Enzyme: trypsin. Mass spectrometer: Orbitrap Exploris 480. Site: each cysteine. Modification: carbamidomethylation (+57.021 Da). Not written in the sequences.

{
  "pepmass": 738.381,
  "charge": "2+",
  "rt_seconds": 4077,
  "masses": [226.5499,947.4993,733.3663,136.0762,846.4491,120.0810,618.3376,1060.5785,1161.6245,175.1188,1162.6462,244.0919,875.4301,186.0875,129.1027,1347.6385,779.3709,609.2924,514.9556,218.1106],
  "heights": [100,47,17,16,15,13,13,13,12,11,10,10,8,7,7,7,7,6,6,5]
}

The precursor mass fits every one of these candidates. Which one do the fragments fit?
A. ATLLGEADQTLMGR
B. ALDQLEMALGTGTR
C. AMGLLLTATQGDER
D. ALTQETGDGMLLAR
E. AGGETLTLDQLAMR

AGGETLTLDQLAMR, labeled E.

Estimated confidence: very strong
Ions assigned:
y1	175.1188
b3	186.0875
internal DQ	244.0919
y5	618.3376
y6	733.3663
y7	846.4491
y8	947.4993
y9	1060.5785
y10	1161.6245